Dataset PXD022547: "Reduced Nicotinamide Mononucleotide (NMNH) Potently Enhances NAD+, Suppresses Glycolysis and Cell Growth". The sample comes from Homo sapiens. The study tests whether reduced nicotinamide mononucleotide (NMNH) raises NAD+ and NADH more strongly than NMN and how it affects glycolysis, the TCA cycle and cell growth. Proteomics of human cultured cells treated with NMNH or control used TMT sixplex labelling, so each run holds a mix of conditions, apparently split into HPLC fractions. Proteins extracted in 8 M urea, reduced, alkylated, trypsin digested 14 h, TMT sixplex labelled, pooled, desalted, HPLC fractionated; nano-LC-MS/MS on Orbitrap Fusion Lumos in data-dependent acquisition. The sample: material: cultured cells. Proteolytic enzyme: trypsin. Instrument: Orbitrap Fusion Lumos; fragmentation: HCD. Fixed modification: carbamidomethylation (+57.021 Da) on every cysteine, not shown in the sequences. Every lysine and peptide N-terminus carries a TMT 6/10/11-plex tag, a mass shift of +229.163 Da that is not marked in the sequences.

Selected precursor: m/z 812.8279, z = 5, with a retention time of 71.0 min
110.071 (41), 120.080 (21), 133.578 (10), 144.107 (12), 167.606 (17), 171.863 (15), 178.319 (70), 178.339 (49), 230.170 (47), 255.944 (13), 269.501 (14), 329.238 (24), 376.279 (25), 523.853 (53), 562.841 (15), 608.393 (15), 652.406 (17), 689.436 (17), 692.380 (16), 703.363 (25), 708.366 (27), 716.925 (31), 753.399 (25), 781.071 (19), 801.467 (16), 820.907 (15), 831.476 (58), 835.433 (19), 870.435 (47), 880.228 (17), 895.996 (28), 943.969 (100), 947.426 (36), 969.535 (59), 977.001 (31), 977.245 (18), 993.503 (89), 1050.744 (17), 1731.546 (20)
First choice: VVCDEN(deam)GSKGYAFVHFETQEAADKAIEK - 98%
PTMs: deamidation on N6
Molecular formula: C169[13C]16H287N39[15N]4O56S
Calculated monoisotopic mass: 4059.1071 Da
Mass error: -1.0 ppm
Bond coverage: 15 of 27
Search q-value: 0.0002
Protein match: Polyadenylate-binding protein 4 (PABPC4, Q13310)
Residues: 130-157
Organism: Homo sapiens
Observed mass: 4059.103 Da
Stretches of unproven order: V2-D4, E5-N6, G7-G10, Y11-A12, T18-Q19, A21-D23, A25-E27
Fragment matches: 110.07 -> imm(H), 120.08 -> imm(F), 230.17 -> cleaved tag, 329.24 -> b1+, 376.28 -> y1+, 523.85 -> y5++, 652.41 -> y8++, 689.44 -> y4+, 692.38 -> y14+++, 703.36 -> b4+, 708.37 -> b15+++, 716.93 -> y9++, 753.40 -> b10++, 831.48 -> y11++, 870.44 -> b12++, 896.00 -> y12++, 943.97 -> b13++, 947.43 -> b6+, 969.54 -> y13++, 993.50 -> b14++